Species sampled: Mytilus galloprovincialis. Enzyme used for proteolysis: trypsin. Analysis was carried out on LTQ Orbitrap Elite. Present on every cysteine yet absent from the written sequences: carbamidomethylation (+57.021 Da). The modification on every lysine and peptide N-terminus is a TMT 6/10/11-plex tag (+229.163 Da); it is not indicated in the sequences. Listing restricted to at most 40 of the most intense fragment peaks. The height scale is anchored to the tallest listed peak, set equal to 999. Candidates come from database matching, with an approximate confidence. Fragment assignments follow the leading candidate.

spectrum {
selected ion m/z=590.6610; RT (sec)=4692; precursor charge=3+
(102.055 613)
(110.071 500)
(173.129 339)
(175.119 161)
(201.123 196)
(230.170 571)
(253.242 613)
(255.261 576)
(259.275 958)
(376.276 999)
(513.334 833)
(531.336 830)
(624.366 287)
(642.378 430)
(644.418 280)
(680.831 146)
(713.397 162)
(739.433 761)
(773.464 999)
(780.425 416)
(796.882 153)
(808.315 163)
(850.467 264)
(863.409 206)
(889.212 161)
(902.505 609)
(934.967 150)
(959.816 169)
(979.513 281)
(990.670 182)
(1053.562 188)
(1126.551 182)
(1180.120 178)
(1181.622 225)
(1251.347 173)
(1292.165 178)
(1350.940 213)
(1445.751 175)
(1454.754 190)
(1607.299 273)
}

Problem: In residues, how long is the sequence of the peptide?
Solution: Peptide length = 11 residues.

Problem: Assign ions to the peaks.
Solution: 376.276 -> y1 +K | 513.334 -> y2 +H | 642.378 -> y3 +E | 739.433 -> y4 +P | 1126.551 -> y7 +EEE | 531.336 -> b3 +VTT | 644.418 -> b4 +I | 773.464 -> b5 +E | 902.505 -> b6 +E | 624.366 -> y3-H2O | 850.467 -> y5-H2O | 979.513 -> y6-H2O | 102.055 -> immonium E | 110.071 -> immonium H | 230.170 -> whole tag

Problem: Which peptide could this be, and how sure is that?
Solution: VTTIEEEPEHK
Estimated probability: 99%
Could also be: n/a

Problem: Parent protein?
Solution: Reticulon-like protein (MGAL_10B026016, A0A8B6EAE0), residues 162 to 172.

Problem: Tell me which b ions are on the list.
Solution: b3, b4, b5 and b6.